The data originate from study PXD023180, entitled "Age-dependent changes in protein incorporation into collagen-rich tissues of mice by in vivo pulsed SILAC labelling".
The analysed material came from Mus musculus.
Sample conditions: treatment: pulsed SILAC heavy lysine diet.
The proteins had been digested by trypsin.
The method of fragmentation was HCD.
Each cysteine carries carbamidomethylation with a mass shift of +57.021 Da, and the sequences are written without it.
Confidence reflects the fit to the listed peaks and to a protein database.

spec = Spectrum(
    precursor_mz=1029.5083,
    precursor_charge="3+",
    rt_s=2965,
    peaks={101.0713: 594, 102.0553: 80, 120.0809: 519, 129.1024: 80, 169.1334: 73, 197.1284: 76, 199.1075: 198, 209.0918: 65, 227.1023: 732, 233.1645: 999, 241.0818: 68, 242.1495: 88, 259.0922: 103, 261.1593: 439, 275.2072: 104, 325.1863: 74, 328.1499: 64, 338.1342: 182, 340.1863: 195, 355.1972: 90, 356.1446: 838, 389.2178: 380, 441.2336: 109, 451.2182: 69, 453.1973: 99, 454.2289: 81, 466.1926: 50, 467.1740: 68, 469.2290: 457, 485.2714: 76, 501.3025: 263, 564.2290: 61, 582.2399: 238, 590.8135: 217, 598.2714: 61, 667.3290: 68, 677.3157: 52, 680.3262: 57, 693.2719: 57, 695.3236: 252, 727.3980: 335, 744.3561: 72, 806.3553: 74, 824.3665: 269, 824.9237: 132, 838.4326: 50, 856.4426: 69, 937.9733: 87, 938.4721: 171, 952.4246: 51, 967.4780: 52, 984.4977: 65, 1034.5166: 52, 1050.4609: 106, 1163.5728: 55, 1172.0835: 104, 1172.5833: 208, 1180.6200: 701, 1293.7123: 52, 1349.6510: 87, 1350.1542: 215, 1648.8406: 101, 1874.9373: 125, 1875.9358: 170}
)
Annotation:
m/z 275.2072: y2
m/z 501.3025: y4
m/z 727.3980: y6
m/z 856.4426: y7
m/z 984.4977: y8
m/z 1180.6200: y10
m/z 590.8135: y10²⁺
m/z 1293.7123: y11
m/z 1648.8406: y14
m/z 824.9237: y14²⁺
m/z 1874.9373: y16
m/z 937.9733: y16²⁺
m/z 1172.0835: y20²⁺
m/z 1349.6510: y23²⁺
m/z 261.1593: b2
m/z 389.2178: b3
m/z 744.3561: b6
m/z 129.1024: y1-H2O
m/z 242.1495: y4-H2O²⁺
m/z 355.1972: y6-H2O²⁺
m/z 838.4326: y7-H2O
m/z 967.4780: y8-NH3
m/z 233.1645: a2
m/z 169.1334: PV-CO internal
m/z 197.1284: PV internal
m/z 199.1075: PE-CO internal
m/z 209.0918: PE-H2O internal
m/z 227.1023: PE internal
m/z 241.0818: EE-H2O internal
m/z 259.0922: EE internal
m/z 325.1863: PVQ internal
m/z 338.1342: PEE-H2O internal
m/z 340.1863: PEL internal
m/z 356.1446: PEE internal
m/z 453.1973: PEEP internal
m/z 454.2289: PVQE internal
m/z 469.2290: EPEL internal
m/z 582.2399: PEEPE internal
m/z 680.3262: PVQEPE internal
m/z 695.3236: PEEPEL internal
m/z 101.0713: imm Q
m/z 102.0553: imm E
m/z 120.0809: imm F
m/z 938.4721: y16²⁺ isotope
m/z 1172.5833: y20²⁺ isotope
m/z 1350.1542: y23²⁺ isotope
m/z 1875.9358: y16 isotope
Possible peptides:
1) FIQPEEPELEPEPEEIPVQEPEPEKK	strong
Modifications: none | Formula: C139H212N30O49 | Calculated mass: 3085.5019 Da | Error: +0.4 ppm | Explained intensity: 89% | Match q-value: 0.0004 | Protein: Titin (Ttn, A2ASS6) | Observed mass: 3085.503 Da